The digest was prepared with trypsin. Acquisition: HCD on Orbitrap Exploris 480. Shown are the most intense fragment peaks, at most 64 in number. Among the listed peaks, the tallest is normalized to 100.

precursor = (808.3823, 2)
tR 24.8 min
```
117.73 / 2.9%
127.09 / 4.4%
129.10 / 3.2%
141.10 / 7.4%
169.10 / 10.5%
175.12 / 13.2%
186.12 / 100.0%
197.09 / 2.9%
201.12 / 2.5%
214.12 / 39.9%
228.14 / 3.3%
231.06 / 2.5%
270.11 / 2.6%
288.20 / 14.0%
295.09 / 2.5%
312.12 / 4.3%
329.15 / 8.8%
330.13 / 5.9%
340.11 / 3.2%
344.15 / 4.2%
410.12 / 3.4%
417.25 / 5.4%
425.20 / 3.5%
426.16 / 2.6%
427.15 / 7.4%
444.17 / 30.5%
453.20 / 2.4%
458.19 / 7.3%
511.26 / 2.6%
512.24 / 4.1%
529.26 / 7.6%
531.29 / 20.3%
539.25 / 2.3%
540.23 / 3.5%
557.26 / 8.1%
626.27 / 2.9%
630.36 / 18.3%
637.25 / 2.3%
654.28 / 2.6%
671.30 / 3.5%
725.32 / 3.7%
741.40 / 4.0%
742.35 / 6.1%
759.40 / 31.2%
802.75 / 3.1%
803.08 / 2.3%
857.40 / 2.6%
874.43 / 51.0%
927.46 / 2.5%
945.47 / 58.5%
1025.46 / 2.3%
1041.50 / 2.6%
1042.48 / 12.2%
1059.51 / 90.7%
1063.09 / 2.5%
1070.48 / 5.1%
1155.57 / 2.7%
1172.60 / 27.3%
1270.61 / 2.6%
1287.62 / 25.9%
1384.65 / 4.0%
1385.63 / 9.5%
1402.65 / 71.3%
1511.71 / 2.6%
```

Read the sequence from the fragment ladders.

The neutral mass of the precursor (m/z 808.3823, 2+) is 1614.750 Da.

y-ion series, C-terminus onward, starting at 19.018 (water plus a proton):
y1 175.12: +156.10 = R
y2 288.20: +113.08 = L/I
y3 417.25: +129.05 = E
y4 531.29: +114.04 = N
y5 630.36: +99.07 = V
y6 759.40: +129.04 = E
y7 874.43: +115.03 = D
y8 945.47: +71.04 = A
y9 1059.51: +114.04 = N
y10 1172.60: +113.09 = L/I
y11 1287.62: +115.02 = D
y12 1402.65: +115.03 = D
Last y ion to MH+: 213.11 = a gap that could be G + R, or N + V

Reading from the N-terminal end, the b series starts at a proton (1.007):
b2 214.12: +213.11 = a gap that could be G + R, or N + V
b3 329.15: +115.03 = D
b4 444.17: +115.02 = D
b5 557.26: +113.09 = L/I
b6 671.30: +114.04 = N
b7 742.35: +71.05 = A

Sequence with mass gaps: <213.11>DDLNADEVNELR. L is written for L/I.

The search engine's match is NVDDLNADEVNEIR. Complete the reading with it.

The gap of 213.11 is NV, calculated 213.111.
Whole peptide: calculated 1614.749 Da, measured 1614.750.

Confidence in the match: near certain, 99%
Annotated peaks: 175.12: y1+, 186.12: a2+, 197.09: b2-NH3+, 214.12: b2+, 228.14: int. LN, 231.06: int. DD, 288.20: y2+, 312.12: b3-NH3+, 329.15: b3+, 330.13: int. VDD, 344.15: int. DDL, 417.25: y3+, 426.16: b4-H2O+, 427.15: b4-NH3+, 444.17: b4+, 458.19: int. DDLN, 529.26: a5+, 531.29: y4+, 539.25: b5-H2O+, 540.23: b5-NH3+, 557.26: b5+, 630.36: y5+, 654.28: b6-NH3+, 671.30: b6+, 725.32: b7-NH3+, 741.40: y6-H2O+, 742.35: b7+, 759.40: y6+, 857.40: y7-NH3+, 874.43: y7+, 927.46: y8-H2O+, 945.47: y8+, 1041.50: y9-H2O+, 1042.48: y9-NH3+, 1059.51: y9+, 1155.57: y10-NH3+, 1172.60: y10+, 1270.61: y11-NH3+, 1287.62: y11+, 1384.65: y12-H2O+, 1385.63: y12-NH3+, 1402.65: y12+